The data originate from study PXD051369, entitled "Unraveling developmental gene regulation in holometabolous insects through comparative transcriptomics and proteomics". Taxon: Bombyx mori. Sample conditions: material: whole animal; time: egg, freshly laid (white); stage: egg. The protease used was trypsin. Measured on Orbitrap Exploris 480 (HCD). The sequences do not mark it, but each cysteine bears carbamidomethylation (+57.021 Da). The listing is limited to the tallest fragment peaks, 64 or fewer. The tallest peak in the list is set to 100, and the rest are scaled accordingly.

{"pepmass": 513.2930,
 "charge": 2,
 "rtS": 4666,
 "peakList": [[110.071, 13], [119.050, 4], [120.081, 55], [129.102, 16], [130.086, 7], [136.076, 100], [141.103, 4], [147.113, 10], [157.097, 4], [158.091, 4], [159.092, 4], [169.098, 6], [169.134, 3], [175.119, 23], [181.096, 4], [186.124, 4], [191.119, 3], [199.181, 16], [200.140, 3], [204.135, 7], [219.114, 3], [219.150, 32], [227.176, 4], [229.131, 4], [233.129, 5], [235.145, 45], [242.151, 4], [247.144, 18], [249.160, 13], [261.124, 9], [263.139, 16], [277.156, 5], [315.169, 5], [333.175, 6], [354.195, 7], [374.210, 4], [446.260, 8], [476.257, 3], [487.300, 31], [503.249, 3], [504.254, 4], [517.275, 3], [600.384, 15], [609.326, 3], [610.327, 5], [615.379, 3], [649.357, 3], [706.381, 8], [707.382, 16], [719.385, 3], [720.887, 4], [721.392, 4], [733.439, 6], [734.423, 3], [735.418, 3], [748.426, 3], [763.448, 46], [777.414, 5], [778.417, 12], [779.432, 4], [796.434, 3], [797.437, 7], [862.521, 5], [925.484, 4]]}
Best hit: YVYIGALAR (high, 99%)
Molecular formula: C49H76N12O12
Monoisotopic mass: 1024.5706 Da
Precursor mass error: +0.9 ppm
Explained intensity: 45%
Bonds covered: 5 of 8
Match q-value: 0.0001
Organism: Bombyx mori
Neutral mass: 1024.571 Da
Stretches of unproven order: G5-A8
Ions assigned: 136.076 imm. Y | 763.448 y7 | 235.145 a2 | 487.300 y5 | 175.119 y1 | 263.139 b2 | 600.384 y6 | 249.160 YI-CO internal | 277.156 YI internal | 862.521 y8 | 158.091 y1-NH3 | 242.151 IGA internal | 229.131 y2-NH3
Another precursor seems to contribute: VFAPYLEGK, 2+, precursor 512.28. Ions: 147.113 y1 | 204.135 y2 | 247.144 b2 | 333.175 y3 | 446.260 y4 | 609.326 y5 | 706.381 y6 | 777.414 y7